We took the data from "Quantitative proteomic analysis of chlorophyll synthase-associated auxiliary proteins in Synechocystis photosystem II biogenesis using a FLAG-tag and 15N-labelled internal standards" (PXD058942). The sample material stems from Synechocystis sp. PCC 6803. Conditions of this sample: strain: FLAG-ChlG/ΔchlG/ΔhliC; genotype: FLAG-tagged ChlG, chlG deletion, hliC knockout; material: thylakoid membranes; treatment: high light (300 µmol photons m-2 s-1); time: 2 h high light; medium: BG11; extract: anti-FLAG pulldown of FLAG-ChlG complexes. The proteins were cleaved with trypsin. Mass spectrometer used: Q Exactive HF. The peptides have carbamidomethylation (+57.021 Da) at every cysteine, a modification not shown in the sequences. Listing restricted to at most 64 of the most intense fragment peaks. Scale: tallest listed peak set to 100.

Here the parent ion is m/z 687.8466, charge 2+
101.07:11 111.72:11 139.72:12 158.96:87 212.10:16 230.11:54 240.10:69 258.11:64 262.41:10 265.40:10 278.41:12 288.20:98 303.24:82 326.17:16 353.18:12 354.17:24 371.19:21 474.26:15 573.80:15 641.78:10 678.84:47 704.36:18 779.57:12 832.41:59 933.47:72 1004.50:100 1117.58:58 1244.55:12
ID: QEIATQTEADLR (99%)
Modifications: none | Formula: C56H95N17O23 | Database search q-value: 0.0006 | Source protein: ATP synthase subunit b (atpF, P27181) | Location: 108-119 | Protein's organism: Synechocystis sp. | Observed mass: 1373.679 Da | Order taken from the database: Q1-E2, T7-E8, A9-D10, L11-R12
Annotated peaks: a1+ (101.07), a2+ (230.11), b2-H2O+ (240.10), b2+ (258.11), y2+ (288.20), b3-H2O+ (353.18), b3-NH3+ (354.17), b3+ (371.19), y4+ (474.26), precursor-H2O++ (678.84), y6+ (704.36), y7+ (832.41), y8+ (933.47), y9+ (1004.50), y10+ (1117.58)